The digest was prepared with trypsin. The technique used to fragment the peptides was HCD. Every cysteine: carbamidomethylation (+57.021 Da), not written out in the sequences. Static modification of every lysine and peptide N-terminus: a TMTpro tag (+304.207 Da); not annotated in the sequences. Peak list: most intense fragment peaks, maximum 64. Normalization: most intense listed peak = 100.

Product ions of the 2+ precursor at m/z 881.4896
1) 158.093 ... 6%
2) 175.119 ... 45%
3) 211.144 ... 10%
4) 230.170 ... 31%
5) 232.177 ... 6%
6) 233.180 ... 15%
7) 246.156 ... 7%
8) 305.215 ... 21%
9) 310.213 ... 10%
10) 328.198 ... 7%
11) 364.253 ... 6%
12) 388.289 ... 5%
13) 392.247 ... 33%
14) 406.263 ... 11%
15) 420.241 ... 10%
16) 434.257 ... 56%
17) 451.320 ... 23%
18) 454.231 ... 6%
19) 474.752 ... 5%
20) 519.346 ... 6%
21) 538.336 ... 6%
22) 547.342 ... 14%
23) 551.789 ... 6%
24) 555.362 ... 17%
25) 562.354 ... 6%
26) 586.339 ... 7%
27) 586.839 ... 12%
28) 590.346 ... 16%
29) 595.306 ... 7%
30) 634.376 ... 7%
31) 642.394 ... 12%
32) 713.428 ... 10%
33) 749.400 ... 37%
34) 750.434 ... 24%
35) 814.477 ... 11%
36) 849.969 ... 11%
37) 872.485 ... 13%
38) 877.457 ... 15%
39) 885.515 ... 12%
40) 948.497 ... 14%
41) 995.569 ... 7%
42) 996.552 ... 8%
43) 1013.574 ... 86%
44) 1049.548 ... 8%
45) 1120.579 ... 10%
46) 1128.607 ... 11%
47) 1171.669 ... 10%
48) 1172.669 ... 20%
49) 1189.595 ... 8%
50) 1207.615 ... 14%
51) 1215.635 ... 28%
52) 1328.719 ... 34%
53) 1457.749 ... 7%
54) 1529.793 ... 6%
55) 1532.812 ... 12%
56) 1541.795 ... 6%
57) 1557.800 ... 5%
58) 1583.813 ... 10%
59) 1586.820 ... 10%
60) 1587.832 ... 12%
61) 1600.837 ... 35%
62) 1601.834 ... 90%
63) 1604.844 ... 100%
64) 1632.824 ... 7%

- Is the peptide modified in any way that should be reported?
  No, none to report.

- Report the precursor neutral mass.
  (m/z − 1.00728) × 2 = 1760.965 Da.

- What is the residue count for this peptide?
  Peptide length = 14 residues.

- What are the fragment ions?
  158.093 is y1-NH3+, 175.119 is y1+, 211.144 is int(PI), 246.156 is y2+, 305.215 is cleaved tag, 310.213 is int(PIV), 328.198 is y3-NH3+, 406.263 is a1+, 434.257 is b1+, 519.346 is a2+, 538.336 is y5-NH3+, 547.342 is b2+, 555.362 is y5+, 634.376 is b3+, 642.394 is y6+, 713.428 is y7+, 749.400 is b4+, 814.477 is y8+, 872.485 is prec-H2O++, 877.457 is b5+, 885.515 is y9+, 948.497 is b6+, 995.569 is y10-H2O+, 996.552 is y10-NH3+, 1013.574 is y10+, 1049.548 is b7+, 1120.579 is b8+, 1128.607 is y11+, 1189.595 is b9-H2O+, 1207.615 is b9+, 1215.635 is y12+, 1328.719 is y13+

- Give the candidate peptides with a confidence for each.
  ELSDQATASPIVAR (very strong, 99%)